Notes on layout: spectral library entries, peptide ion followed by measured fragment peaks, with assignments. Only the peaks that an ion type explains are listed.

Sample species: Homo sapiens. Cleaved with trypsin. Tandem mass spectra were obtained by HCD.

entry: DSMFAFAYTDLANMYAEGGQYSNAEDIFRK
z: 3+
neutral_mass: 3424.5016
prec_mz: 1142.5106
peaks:
    {120.081, 492} <imm F>
    {136.076, 166} <imm Y>
    {191.119, 194} <FA-CO internal>
    {203.066, 184} <b2+>
    {219.079, 126} <SM internal>
    {219.113, 308} <FA internal>
    {251.121, 134} <MF-CO internal>
    {279.116, 141} <MF internal>
    {316.096, 999} <b3-H2O+>
    {334.106, 612} <b3+>
    {348.138, 137} <SMF-H2O internal>
    {366.147, 149} <SMF internal>
    {421.172, 128} <YAEG internal>
    {450.282, 135} <y3+>
    {453.181, 118} <a4+>
    {463.165, 105} <b4-H2O+>
    {481.171, 328} <b4+>
    {534.202, 329} <b5-H2O+>
    {552.212, 414} <b5+>
    {563.367, 321} <y4+>
    {678.395, 218} <y5+>
    {681.266, 137} <b6-H2O+>
    {699.279, 172} <b6+>
    {752.307, 108} <b7-H2O+>
    {770.317, 147} <b7+>
    {807.428, 122} <y6+>
    {924.431, 153} <y16++>
    {1046.971, 147} <y18++>
    {1047.468, 223} <y18++ isotope>
    {1079.536, 227} <y9+>
    {1082.494, 217} <y19++>
    {1139.030, 210} <y20++>
    {1196.546, 230} <y21++>
    {1242.610, 164} <y10+>
    {1247.079, 447} <y22++>
    {1328.614, 520} <y23++>
    {1329.108, 940} <y23++ isotope>
    {1355.612, 118} <y24-NH3++>
    {1364.120, 420} <y24++>
    {1364.625, 771} <y24++ isotope>
    {1437.666, 548} <y25++>
    {1473.186, 225} <y26++>
    {1484.718, 424} <y13+>
    {1613.775, 225} <y14+>
    {1684.814, 303} <y15+>
    {1847.864, 129} <y16+>
    {2092.915, 104} <y18+>
Est. probability: 99%

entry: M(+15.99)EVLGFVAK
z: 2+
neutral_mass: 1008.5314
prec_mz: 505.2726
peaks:
    {120.081, 202} <imm F>
    {129.102, 382} <y1-H2O+>
    {130.086, 231} <y1-NH3+>
    {147.113, 354} <y1+>
    {200.140, 127} <y2-H2O+>
    {201.123, 46} <y2-NH3+>
    {205.097, 68} <GF internal>
    {213.087, 178} <b2-CH4SO+>
    {218.150, 575} <y2+>
    {249.090, 385} <a2+>
    {259.074, 337} <b2-H2O+>
    {270.181, 45} <VLG internal>
    {277.085, 494} <b2+>
    {304.165, 201} <GFV internal>
    {312.156, 345} <b3-CH4SO+>
    {317.218, 339} <y3+>
    {318.181, 214} <LGF internal>
    {358.143, 73} <b3-H2O+>
    {375.202, 155} <GFVA internal>
    {376.153, 645} <b3+>
    {417.249, 163} <VLGF internal>
    {464.287, 120} <y4+>
    {473.273, 242} <parent-CH4SO++>
    {473.774, 249} <parent-CH4SO++ isotope>
    {496.759, 120} <parent-NH3++>
    {521.308, 828} <y5+>
    {629.329, 150} <b6-CH4SO+>
    {634.391, 999} <y6+>
    {728.393, 77} <b7-CH4SO+>
    {733.459, 592} <y7+>
    {844.488, 94} <y8-H2O+>
    {862.504, 95} <y8+>
Est. probability: 99%

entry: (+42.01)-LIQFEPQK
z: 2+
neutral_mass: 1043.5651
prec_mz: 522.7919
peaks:
    {120.081, 117} <imm F>
    {128.107, 964} <a1+>
    {129.103, 178} <y1-H2O+>
    {130.087, 94} <y1-NH3+>
    {147.113, 150} <y1+>
    {198.124, 44} <PQ-CO internal>
    {226.119, 320} <PQ internal>
    {227.103, 39} <EP internal>
    {241.192, 369} <a2+>
    {242.151, 49} <IQ internal>
    {251.176, 81} <b2-H2O+>
    {257.162, 37} <y2-H2O+>
    {258.145, 79} <y2-NH3+>
    {269.187, 69} <b2+>
    {275.172, 67} <y2+>
    {276.135, 43} <QF internal>
    {354.215, 55} <y3-H2O+>
    {355.198, 52} <y3-NH3+>
    {372.225, 999} <y3+>
    {379.696, 48} <y6-H2O++>
    {387.167, 68} <QFE-H2O internal>
    {397.245, 38} <b3+>
    {405.177, 59} <QFE internal>
    {483.257, 158} <y4-H2O+>
    {501.269, 73} <y4+>
    {648.337, 121} <y5+>
    {758.384, 116} <y6-H2O+>
    {759.369, 220} <y6-NH3+>
    {776.396, 211} <y6+>
    {889.480, 72} <y7+>
Est. probability: 99%